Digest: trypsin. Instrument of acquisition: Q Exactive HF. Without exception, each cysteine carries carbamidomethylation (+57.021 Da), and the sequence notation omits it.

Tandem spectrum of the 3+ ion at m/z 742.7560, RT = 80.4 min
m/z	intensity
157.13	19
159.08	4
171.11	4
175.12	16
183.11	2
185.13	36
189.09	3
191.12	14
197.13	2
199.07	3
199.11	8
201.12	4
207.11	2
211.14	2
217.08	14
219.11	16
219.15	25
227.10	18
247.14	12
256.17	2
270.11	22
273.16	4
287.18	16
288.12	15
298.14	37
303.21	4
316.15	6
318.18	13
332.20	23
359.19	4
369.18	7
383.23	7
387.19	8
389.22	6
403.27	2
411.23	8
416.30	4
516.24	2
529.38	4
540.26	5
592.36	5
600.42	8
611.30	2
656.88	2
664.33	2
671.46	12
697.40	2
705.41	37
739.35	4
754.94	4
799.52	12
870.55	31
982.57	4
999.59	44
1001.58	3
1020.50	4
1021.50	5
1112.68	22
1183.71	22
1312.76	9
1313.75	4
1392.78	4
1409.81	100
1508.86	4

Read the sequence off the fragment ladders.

With a charge of 3+, the precursor at m/z 742.7560 amounts to 2225.246 Da as a neutral molecule.

y-ion ladder, read starting at the C-terminus, from H2O plus a proton (19.018):
y1 175.12: +156.10 = R
y2 303.21: +128.09 = K
y3 416.30: +113.09 = L/I
y4 529.38: +113.08 = L/I
y5 600.42: +71.04 = A
y6 671.46: +71.04 = A
y7 799.52: +128.06 = Q
y8 870.55: +71.03 = A
y9 999.59: +129.04 = E
y10 1112.68: +113.09 = L/I
y11 1183.71: +71.03 = A
y12 1312.76: +129.05 = E
y13 1409.81: +97.05 = P
Mass difference, last y ion to MH+: 816.44 = a gap that this step does not resolve

b series (read from the N-terminus; start 1.007, a proton):
b2 185.13: +184.12 = tentatively A + L/I, order unknown
b3 332.20: +147.07 = F

b 332.20 plus y 1409.81 differs from the neutral mass plus two protons by 485.25 = a gap that this step does not resolve

Sequence with mass gaps: [184.12]F[485.25]PEALEAQAALLKR. L stands for leucine or isoleucine, which have the same mass.

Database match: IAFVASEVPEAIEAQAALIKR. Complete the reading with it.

The gap of 184.12 is IA, calculated 184.121.
The gap of 485.25 is VASEV, calculated 485.249.
Its calculated mass is 2225.242 Da, and the precursor gives 2225.246.

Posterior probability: 0.99
Marked peaks: y1 +R 175.12 | y2 +K 303.21 | y3 +I 416.30 | y4 +L 529.38 | y5 +A 600.42 | y6 +A 671.46 | y7 +Q 799.52 | y8 +A 870.55 | y9 +E 999.59 | y10 +I 1112.68 | y11 +A 1183.71 | y11^2 592.36 | y12 +E 1312.76 | y12^2 656.88 | y13 +P 1409.81 | y13^2 705.41 | y14^2 +V 754.94 | b2 +IA 185.13 | b3 +F 332.20 | y9-NH3 982.57 | y13-NH3 1392.78 | a2 157.13 | AS internal 159.08 | VA internal 171.11 | SE-CO internal 189.09 | AF-CO internal 191.12 | VP internal 197.13 | SE-H2O internal 199.07 | PE-CO internal 199.11 | SE internal 217.08 | AF internal 219.11 | FV-CO internal 219.15 | PE internal 227.10 | FV internal 247.14 | AAL internal 256.17 | ASE-H2O internal 270.11 | ASE internal 288.12 | PEA internal 298.14 | SEV internal 316.15 | AFV internal 318.18 | VASE internal 387.19 | AFVA internal 389.22 | PEAI internal 411.23 | PEAIE internal 540.26 | PEAIEA internal 611.30